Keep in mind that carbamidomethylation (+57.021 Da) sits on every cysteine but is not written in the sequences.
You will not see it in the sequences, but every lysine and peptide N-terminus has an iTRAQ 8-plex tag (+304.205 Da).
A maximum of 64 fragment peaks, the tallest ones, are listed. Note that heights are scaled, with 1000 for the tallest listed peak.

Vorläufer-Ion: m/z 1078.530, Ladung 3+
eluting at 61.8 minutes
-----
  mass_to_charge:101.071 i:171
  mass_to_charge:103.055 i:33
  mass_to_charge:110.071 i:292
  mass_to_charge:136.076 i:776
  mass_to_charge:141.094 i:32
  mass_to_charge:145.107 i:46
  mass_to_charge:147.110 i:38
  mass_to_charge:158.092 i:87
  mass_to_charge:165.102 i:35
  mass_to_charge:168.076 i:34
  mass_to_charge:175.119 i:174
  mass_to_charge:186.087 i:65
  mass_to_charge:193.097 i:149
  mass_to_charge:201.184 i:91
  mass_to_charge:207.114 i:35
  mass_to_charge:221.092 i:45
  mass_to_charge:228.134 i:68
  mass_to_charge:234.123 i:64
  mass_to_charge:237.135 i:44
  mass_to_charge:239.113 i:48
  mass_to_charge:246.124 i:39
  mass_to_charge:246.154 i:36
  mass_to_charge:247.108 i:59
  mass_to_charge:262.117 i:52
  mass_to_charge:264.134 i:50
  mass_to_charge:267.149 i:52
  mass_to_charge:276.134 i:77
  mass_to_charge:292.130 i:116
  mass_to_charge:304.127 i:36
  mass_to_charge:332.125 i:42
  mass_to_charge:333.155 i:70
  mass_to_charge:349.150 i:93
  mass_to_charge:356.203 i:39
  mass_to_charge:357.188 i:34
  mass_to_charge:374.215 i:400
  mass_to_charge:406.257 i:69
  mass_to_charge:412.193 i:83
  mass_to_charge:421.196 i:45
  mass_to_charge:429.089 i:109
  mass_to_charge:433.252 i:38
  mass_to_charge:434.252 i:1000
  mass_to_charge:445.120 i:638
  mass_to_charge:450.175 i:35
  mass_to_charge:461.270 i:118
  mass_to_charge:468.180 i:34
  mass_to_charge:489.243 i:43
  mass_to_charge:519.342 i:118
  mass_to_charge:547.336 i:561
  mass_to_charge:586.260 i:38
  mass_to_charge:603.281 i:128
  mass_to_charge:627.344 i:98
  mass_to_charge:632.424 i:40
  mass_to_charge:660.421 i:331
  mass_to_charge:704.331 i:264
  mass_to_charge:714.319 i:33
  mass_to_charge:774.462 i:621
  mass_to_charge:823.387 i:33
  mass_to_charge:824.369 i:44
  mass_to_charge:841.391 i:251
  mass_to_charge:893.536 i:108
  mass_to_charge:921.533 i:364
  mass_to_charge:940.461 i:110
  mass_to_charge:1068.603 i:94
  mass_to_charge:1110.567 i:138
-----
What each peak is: 101.07 [imm Q], 110.07 [imm H], 136.08 [imm Y], 158.09 [y1-17], 175.12 [y1], 186.09 [internal-QG], 193.10 [internal-GY-28], 221.09 [internal-GY], 228.13 [internal-LN], 234.12 [internal-NF-28], 237.14 [internal-VH], 239.11 [internal-HT], 246.15 [y2], 262.12 [internal-NF], 264.13 [internal-YQ-28], 276.13 [internal-FQ], 292.13 [internal-YQ], 333.16 [internal-FQG], 349.15 [internal-QGY], 356.20 [y3-18], 357.19 [y3-17], 374.22 [y3], 406.26 [a1], 412.19 [y7-18(2+)], 421.20 [y7(2+)], 434.25 [b1], 468.18 [internal-HTND], 489.24 [y4], 519.34 [a2], 547.34 [b2], 586.26 [y5-17], 603.28 [y5], 632.42 [a3], 660.42 [b3], 704.33 [y6], 774.46 [b4], 823.39 [y7-18], 824.37 [y7-17], 841.39 [y7], 893.54 [a5], 921.53 [b5], 940.46 [y8], 1068.60 [b6], 1110.57 [y10]
Potential peptides:
1. EILNFFQGYQYATEDGLVHTNDQAR 99%
Monoisotopic mass: 3232.5732 Da | Share of listed intensity explained: 82% | Bonds covered: 15 of 24 | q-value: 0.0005 | Protein match: Epithelial splicing regulatory protein 1 (Esrp1, F1LP81) | Location: 648-672 | Residues whose order the peaks leave open: Q7-D15, G16-L17

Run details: The analysed material came from Rattus rattus. Sample details: material: INS-1E insulinoma cells; strain: INS-1E. The digest was prepared with trypsin. Precursors were fragmented using HCD; instrument: LTQ Orbitrap Velos.